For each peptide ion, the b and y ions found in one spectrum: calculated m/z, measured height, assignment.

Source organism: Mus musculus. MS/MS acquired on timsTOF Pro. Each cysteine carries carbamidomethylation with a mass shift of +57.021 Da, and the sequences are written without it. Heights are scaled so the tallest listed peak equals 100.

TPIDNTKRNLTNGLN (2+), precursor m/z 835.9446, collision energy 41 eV
312.192 / 82 <b3>
417.209 / 45 <y4>
427.219 / 65 <b4>
518.257 / 55 <y5>
541.262 / 56 <b5>
642.309 / 68 <b6>
745.384 / 27 <y7>
770.404 / 100 <b7>
901.485 / 44 <y8>
926.505 / 82 <b8>
1040.548 / 43 <b9>

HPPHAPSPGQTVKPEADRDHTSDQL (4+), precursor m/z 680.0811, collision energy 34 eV
362.680 / 100 <b7 2+>
375.187 / 48 <y3>
462.219 / 46 <y4>
469.231 / 47 <b4>
503.746 / 50 <b10 2+>
540.268 / 94 <b5>
554.270 / 65 <b11 2+>
579.263 / 20 <y10 2+>
643.784 / 51 <y11 2+>
692.310 / 68 <y12 2+>
700.326 / 30 <y6>
724.353 / 66 <b7>
756.358 / 45 <y13 2+>
805.892 / 38 <y14 2+>
815.353 / 60 <y7>
856.416 / 96 <y15 2+>
878.427 / 15 <b9>
920.445 / 55 <y16 2+>
948.956 / 48 <y17 2+>
971.454 / 50 <y8>
997.482 / 66 <y18 2+>
1006.485 / 27 <b10>
1009.496 / 53 <b19 2+>
1040.998 / 22 <y19 2+>
1089.525 / 81 <y20 2+>

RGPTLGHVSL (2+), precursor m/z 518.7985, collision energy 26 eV
318.202 / 19 <y3>
412.230 / 15 <b4>
455.261 / 16 <y4>
512.283 / 29 <y5>
525.314 / 7 <b5>
582.336 / 75 <b6>
625.367 / 12 <y6>
719.395 / 100 <b7>
818.463 / 26 <b8>
823.467 / 15 <y8>
880.489 / 18 <y9>

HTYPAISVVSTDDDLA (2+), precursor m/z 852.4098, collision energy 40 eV
402.177 / 63 <b3>
433.193 / 54 <y4>
570.267 / 31 <b5>
649.268 / 32 <y6>
683.351 / 62 <b6>
736.300 / 47 <y7>
770.383 / 36 <b7>
835.368 / 42 <y8>
869.452 / 100 <b8>
934.436 / 27 <y9>
968.520 / 58 <b9>
1021.468 / 20 <y10>
1055.552 / 27 <b10>

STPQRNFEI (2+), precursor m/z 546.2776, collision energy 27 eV
678.357 / 81 <y5>
684.342 / 37 <b6>
806.416 / 90 <y6>
831.411 / 47 <b7>
903.468 / 100 <y7>
960.453 / 43 <b8>

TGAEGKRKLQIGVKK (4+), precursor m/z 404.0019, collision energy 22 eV
359.156 / 52 <b4>
374.276 / 24 <y3>
414.738 / 58 <b8 2+>
431.298 / 78 <y4>
535.309 / 40 <b10 2+>
535.364 / 77 <y9 2+>
544.382 / 32 <y5>
599.411 / 55 <y10 2+>
620.362 / 77 <b12 2+>
627.922 / 100 <y11 2+>
669.896 / 69 <b13 2+>
672.440 / 50 <y6>
692.443 / 35 <y12 2+>
785.524 / 9 <y7>

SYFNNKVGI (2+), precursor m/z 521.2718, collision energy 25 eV
398.171 / 17 <b3>
416.287 / 30 <y4>
512.214 / 9 <b4>
530.330 / 38 <y5>
626.257 / 9 <b5>
644.373 / 69 <y6>
754.352 / 11 <b6>
791.441 / 100 <y7>
853.420 / 9 <b7>
910.442 / 15 <b8>
954.504 / 12 <y8>

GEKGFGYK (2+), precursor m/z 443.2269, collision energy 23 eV
310.176 / 41 <y2>
315.166 / 21 <b3>
367.198 / 42 <y3>
372.188 / 14 <b4>
514.266 / 19 <y4>
519.256 / 19 <b5>
571.287 / 100 <y5>
576.278 / 13 <b6>
699.382 / 76 <y6>
739.341 / 30 <b7>
828.425 / 7 <y7>

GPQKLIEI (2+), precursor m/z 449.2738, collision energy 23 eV
374.229 / 36 <y3>
411.235 / 39 <b4>
524.319 / 46 <b5>
615.408 / 33 <y5>
637.403 / 100 <b6>
743.466 / 24 <y6>
766.446 / 82 <b7>

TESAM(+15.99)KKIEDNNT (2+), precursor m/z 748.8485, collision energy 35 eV
318.130 / 86 <b3>
389.167 / 78 <b4>
536.202 / 100 <b5>
664.297 / 83 <b6>
833.400 / 59 <y7>
905.476 / 93 <b8>
961.495 / 97 <y8>
1034.519 / 47 <b9>